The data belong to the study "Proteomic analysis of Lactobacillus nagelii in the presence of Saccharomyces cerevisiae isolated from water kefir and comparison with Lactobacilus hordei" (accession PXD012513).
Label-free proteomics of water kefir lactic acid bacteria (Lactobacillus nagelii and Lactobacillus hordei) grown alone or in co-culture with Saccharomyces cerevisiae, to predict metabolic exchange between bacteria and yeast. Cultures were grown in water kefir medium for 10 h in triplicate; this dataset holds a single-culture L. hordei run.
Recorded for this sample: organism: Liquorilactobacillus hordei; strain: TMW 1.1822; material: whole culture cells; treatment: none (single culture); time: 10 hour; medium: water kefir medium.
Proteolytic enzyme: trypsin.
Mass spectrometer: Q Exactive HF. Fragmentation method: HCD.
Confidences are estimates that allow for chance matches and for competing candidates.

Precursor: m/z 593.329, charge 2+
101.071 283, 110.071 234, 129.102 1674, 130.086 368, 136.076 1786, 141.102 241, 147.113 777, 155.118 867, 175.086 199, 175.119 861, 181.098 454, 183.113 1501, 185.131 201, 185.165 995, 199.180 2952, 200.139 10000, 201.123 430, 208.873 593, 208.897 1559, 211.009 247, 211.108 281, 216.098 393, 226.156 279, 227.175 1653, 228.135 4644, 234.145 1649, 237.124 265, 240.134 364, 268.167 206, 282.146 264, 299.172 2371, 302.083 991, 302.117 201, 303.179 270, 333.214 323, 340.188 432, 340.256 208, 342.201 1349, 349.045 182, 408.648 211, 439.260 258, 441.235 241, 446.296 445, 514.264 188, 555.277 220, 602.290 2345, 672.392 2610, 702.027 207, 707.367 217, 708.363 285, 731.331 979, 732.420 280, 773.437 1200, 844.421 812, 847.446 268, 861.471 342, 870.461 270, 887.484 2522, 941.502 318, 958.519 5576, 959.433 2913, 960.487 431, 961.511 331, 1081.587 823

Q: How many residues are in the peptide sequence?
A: Number of residues: 11.

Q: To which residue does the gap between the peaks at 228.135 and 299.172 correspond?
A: It works out to 71.037, which fits alanine (A) (residue mass 71.037).

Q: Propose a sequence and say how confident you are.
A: NLANTPELVSK - 0.99

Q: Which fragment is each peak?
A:
ion	m/z
y1	147.113
y2	234.145
y3	333.214
y4	446.296
y6	672.392
y7	773.437
y8	887.484
y9	958.519
b2	228.135
b3	299.172
b5	514.264
y1-H2O	129.102
y1-NH3	130.086
y8-NH3	870.461
y9-NH3	941.502
b2-NH3	211.108
b3-NH3	282.146
a2	200.139
int NT	216.098
int PEL	340.188
int ELV	342.201
int TPEL	441.235

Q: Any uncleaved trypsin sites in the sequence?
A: None were missed.

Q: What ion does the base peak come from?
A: The peak at m/z 200.139 is assigned to a2, which represents the first 2 residues (NL), charge 1+, minus CO.